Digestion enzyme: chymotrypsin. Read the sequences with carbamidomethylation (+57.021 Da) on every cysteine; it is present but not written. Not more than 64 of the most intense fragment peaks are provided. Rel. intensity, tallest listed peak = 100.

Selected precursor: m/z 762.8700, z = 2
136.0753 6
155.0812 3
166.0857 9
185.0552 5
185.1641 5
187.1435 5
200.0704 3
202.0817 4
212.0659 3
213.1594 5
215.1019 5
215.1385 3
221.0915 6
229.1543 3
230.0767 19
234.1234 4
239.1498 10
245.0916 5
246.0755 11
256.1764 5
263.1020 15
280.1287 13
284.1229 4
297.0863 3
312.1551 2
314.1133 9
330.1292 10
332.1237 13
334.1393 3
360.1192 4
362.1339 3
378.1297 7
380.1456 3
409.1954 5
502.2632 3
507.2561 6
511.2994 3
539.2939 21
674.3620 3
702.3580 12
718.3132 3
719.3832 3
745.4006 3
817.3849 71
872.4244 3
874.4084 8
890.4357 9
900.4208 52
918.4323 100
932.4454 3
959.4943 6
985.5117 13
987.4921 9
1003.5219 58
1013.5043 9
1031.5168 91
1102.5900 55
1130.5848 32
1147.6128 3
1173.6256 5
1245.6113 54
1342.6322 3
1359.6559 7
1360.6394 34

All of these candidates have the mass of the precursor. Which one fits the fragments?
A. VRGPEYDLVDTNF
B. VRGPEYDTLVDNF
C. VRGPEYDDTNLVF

B.

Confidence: confident
What each peak is:
- 136.0753: immonium Y
- 155.0812: internal GP
- 166.0857: y1
- 185.1641: internal LV-CO
- 187.1435: internal TL-CO
- 202.0817: internal DN-CO
- 213.1594: internal LV
- 215.1019: internal VD
- 215.1385: internal TL
- 230.0767: internal DN
- 239.1498: b2-NH3
- 256.1764: b2
- 263.1020: y2-NH3
- 280.1287: y2
- 284.1229: internal GPE
- 362.1339: internal YDT-H2O
- 378.1297: y3-NH3
- 380.1456: internal YDT
- 409.1954: b7++
- 507.2561: b9-H2O++
- 511.2994: a5
- 539.2939: b5
- 674.3620: a6
- 702.3580: b6
- 817.3849: b7
- 890.4357: a8
- 900.4208: b8-H2O
- 918.4323: b8
- 1003.5219: a9
- 1013.5043: b9-H2O
- 1031.5168: b9
- 1102.5900: a10
- 1130.5848: b10
- 1245.6113: b11
- 1342.6322: b12-NH3
- 1359.6559: b12